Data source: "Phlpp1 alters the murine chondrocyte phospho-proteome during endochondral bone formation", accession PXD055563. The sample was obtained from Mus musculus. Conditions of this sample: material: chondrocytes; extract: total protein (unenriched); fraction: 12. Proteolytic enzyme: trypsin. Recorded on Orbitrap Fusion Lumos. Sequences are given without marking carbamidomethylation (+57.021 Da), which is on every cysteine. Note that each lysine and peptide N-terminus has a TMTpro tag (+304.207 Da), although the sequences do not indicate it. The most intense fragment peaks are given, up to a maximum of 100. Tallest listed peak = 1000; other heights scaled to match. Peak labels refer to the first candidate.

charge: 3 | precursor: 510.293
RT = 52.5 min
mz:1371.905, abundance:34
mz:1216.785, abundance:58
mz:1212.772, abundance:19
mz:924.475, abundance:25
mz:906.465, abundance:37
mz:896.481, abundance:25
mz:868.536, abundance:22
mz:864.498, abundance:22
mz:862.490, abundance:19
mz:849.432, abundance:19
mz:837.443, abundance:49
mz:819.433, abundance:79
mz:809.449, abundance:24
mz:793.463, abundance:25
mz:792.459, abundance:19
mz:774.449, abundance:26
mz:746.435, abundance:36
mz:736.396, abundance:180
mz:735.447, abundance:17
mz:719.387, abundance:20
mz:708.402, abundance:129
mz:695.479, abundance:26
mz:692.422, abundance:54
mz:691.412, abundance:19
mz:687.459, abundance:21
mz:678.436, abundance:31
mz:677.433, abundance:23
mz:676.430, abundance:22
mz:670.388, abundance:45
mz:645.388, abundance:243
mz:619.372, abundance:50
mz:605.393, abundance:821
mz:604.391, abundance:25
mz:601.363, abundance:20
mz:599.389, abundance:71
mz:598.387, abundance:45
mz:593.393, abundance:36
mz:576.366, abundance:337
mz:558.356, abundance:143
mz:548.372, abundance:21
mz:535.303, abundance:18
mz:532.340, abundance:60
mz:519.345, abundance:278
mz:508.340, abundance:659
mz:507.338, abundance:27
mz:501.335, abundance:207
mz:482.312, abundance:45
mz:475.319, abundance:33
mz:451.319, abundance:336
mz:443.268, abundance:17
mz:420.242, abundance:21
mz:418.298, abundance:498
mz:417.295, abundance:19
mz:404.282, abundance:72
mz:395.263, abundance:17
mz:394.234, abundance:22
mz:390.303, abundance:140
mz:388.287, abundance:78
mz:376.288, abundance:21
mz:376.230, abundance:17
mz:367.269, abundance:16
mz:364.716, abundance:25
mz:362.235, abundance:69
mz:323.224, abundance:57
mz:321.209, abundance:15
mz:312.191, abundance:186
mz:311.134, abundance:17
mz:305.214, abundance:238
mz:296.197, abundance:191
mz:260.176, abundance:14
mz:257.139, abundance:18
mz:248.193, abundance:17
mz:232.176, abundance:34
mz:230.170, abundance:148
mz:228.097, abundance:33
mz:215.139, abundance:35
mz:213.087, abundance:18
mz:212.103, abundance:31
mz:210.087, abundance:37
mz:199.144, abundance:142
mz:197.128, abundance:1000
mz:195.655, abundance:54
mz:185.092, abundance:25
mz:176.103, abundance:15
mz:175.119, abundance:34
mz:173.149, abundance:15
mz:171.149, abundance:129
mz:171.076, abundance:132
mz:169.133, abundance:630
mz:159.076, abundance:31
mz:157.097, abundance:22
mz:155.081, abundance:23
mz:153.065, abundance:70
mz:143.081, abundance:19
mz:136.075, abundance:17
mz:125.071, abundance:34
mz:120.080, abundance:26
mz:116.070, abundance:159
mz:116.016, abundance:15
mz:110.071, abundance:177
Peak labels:
  155.081 internal PG
  157.097 internal SP-CO
  159.076 internal TG
  185.092 internal SP
  305.214 tag ion
  390.303 a1
  418.298 b1
  451.319 y1
  501.335 b2-H2O
  508.340 y2
  519.345 b2
  548.372 a3
  558.356 b3-H2O
  576.366 b3
  605.393 y3
  692.422 y4
  708.402 a4
  736.396 b4
  809.449 a5
  819.433 b5-H2O
  837.443 b5
  896.481 a6
  906.465 b6-H2O
  924.475 b6
Peptide matches:
- ITGCTSPGK - 0.99
Share of listed intensity explained: 46%; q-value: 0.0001; Source protein: T-complex protein 1 subunit delta (Cct4, P80315); Position in protein: 376-384; Taxon: Mus musculus